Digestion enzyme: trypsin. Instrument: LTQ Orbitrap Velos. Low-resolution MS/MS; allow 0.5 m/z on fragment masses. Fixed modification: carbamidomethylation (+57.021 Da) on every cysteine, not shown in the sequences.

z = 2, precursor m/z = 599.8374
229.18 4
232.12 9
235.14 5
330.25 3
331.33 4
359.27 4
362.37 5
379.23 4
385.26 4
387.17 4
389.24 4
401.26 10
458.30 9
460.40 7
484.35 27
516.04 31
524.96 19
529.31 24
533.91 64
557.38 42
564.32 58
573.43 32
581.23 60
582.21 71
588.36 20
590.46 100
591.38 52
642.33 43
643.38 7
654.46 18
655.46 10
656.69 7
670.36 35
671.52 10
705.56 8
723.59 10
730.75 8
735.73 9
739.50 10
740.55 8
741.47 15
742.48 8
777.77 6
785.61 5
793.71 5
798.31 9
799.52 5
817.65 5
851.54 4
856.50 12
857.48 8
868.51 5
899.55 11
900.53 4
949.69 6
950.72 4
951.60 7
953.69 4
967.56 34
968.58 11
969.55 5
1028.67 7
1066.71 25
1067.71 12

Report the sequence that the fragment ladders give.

The uncharged mass of the precursor at m/z 599.8374 (2+) is 1197.660 Da.

y series read C-terminus first; origin at water plus a proton (19.018):
y2 232.12: +213.10 = possibly G + R, or N + V
y3 331.33: +99.21 = V
y4 460.40: +129.07 = E
y5 557.38: +96.98 = P
y6 670.36: +112.98 = L/I
y8 899.55: +229.19 = possibly D + N, or K/Q + T
y9 1028.67: +129.12 = E
Remaining mass between the last y ion and MH+: 170.00 = possibly A + V, or G + L/I

b series, N-terminal end first, starting from the mass of a proton (1.007):
b ion 401.26: +400.25 = an unresolved gap
b ion 529.31: +128.05 = K/Q
b ion 642.33: +113.02 = L/I
b ion 739.50: +97.17 = P
b ion 868.51: +129.01 = E
b ion 967.56: +99.05 = V
b ion 1066.71: +99.15 = V
Between the last b ion and the whole peptide (MH+ - H2O): 113.95 = N

b 401.26 plus y 899.55 differs from the neutral mass plus two protons by 101.14 = T

These steps get as far as [170.00]ET(K/Q)LPEVVN, leaving the gaps open. L = Leu or Ile.

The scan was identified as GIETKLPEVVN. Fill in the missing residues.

170.00 Da is GI, whose residues add up to 170.106.
Its calculated mass is 1197.661 Da, and the precursor gives 1197.660.

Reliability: almost certain
Peak identities: 232.12 is y2; 331.33 is y3; 460.40 is y4; 557.38 is y5; 670.36 is y6; 899.55 is y8; 1028.67 is y9; 401.26 is b4; 529.31 is b5; 642.33 is b6; 739.50 is b7; 868.51 is b8; 967.56 is b9; 484.35 is b9^2; 1066.71 is b10; 533.91 is b10^2; 851.54 is b8-NH3; 949.69 is b9-H2O; 590.46 is parent-H2O^2; 643.38 is b6+i; 671.52 is y6+i; 900.53 is y8+i; 950.72 is b9-H2O+i; 968.58 is b9+i; 1067.71 is b10+i